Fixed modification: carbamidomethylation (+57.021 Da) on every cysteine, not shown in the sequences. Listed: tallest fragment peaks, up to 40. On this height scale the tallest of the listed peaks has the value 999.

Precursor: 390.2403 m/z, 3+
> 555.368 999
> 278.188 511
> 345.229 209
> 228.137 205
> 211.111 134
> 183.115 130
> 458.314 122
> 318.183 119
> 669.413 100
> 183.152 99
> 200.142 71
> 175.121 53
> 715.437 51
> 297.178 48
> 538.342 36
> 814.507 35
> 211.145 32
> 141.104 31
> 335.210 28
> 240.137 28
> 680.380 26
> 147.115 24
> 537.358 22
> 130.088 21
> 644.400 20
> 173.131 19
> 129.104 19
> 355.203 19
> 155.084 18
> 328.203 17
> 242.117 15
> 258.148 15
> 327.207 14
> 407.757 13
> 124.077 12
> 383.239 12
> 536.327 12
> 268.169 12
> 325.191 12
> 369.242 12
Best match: PGSIVAIRPMK - strong, 90%
Elemental formula: C52H93N15O13S | Error: +16.5 ppm | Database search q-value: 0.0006 | Observed mass: 1167.699 Da | Order not fixed by the main ion series: I7-M10
Ions assigned: 715.44: y6; 814.51: y7; 147.12: y1; 130.09: y1-NH3; 644.40: y5; 129.10: y1-H2O; 355.20: b4; 155.08: b2; 242.12: b3; 327.21: a4; 407.76: y7²⁺; 536.33: y10²⁺

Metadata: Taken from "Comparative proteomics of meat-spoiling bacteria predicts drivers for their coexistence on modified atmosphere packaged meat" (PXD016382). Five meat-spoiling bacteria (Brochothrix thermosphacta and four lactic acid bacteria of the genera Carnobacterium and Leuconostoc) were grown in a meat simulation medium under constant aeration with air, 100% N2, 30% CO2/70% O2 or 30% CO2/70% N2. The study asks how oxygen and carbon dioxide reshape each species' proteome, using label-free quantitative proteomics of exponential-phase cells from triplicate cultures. Sample conditions: material: bacterial cells; medium: meat simulation medium; time: exponential growth phase. For digestion, trypsin was used. MS/MS on Q Exactive HF-X, fragmentation by HCD.